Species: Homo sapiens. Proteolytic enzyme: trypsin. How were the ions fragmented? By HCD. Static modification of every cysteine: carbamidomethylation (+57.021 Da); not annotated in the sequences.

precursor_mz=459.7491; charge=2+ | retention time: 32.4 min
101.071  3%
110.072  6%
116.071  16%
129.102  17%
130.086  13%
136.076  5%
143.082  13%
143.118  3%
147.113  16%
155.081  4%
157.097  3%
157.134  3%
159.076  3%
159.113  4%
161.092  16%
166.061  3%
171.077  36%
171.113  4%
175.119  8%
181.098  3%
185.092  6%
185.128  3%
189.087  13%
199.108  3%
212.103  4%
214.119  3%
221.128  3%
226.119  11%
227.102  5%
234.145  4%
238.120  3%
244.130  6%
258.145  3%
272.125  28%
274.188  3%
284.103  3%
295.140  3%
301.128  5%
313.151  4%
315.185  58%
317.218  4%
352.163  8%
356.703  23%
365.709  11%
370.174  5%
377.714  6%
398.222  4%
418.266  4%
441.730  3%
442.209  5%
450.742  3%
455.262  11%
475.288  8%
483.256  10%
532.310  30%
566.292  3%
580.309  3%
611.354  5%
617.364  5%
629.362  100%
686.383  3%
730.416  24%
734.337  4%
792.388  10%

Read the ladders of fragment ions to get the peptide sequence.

At charge 2+, a precursor m/z of 459.7491 gives a neutral mass of 917.484 Da.

Here is the y series, read from the C-terminus and starting from water plus a proton (19.018):
y1 147.113: +128.095 = K
y3 317.218: +170.105 = perhaps A + V, or G + L/I (order unknown)
y4 418.266: +101.048 = T
y5 475.288: +57.022 = G
y6 532.310: +57.022 = G
y7 629.362: +97.052 = P
y8 730.416: +101.054 = T
The last y ion falls 188.07 short of MH+, which corresponds to perhaps G + M, or S + T (order unknown)

What the steps support is {188.07}TPGGT{170.105}K; they leave the rest open.

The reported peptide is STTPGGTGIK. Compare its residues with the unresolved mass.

- ST: calculated 188.080, observed 188.07
- GI: calculated 170.106, observed 170.105
Whole peptide: calculated 917.482 Da, measured 917.484.

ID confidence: 0.99
Explained peaks: y1 at 147.113 | y3 at 317.218 | y4 at 418.266 | y5 at 475.288 | y6 at 532.310 | y7 at 629.362 | y7++ at 315.185 | y8 at 730.416 | y8++ at 365.709 | b2 at 189.087 | y1-H2O at 129.102 | y1-NH3 at 130.086 | y6-NH3++ at 258.145 | y7-H2O at 611.354 | y8-H2O++ at 356.703 | b2-H2O at 171.077 | b3-H2O at 272.125 | a2 at 161.092 | precursor-H2O++ at 450.742 | int(GI-CO) at 143.118 | int(PG) at 155.081 | int(GT) at 159.076 | int(GI) at 171.113 | int(TP-H2O) at 181.098 | int(TP) at 199.108 | int(PGG) at 212.103 | int(TPGG) at 313.151 | int(PGGTG) at 370.174 | int(PGGTGI) at 483.256